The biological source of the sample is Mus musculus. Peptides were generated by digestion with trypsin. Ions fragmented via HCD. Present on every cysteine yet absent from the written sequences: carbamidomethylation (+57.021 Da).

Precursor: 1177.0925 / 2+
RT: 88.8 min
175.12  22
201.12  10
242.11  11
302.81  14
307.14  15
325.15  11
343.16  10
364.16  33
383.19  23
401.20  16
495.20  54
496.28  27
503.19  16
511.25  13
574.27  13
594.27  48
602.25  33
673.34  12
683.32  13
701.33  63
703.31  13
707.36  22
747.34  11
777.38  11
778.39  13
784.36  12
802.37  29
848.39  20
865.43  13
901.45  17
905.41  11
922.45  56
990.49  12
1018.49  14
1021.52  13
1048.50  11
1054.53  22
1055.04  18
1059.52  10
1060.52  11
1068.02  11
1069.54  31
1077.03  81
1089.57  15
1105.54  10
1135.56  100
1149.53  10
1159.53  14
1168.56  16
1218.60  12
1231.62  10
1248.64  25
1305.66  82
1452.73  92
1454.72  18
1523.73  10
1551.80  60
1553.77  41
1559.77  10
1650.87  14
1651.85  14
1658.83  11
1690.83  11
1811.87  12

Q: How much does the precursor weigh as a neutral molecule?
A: Computed: 2352.170 Da. Method: (m/z − 1.00728) × 2.

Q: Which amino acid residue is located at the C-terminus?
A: Lysine (K)

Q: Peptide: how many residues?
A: A total of 24 residues.

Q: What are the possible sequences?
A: VTPGSTCVVFGLGGVGSAIVMGCK, probability 99%

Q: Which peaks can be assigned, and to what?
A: 201.12 b2, 242.11 internal PGS, 307.14 y2, 343.16 internal TPGS, 364.16 y3, 495.20 y4, 503.19 internal PGSTC, 594.27 y5, 703.31 b7, 707.36 y6, 778.39 y7, 784.36 b8-H2O, 802.37 b8, 848.39 y8-NH3, 865.43 y8, 901.45 b9, 905.41 y9-NH3, 922.45 y9, 1021.52 y10, 1048.50 b10, 1060.52 y11-H2O, 1068.02 y22-H2O++, 1077.03 y22++, 1105.54 b11, 1135.56 y12, 1168.56 precursor-NH3++, 1231.62 y13-NH3, 1248.64 y13, 1305.66 y14, 1452.73 y15, 1551.80 y16, 1650.87 y17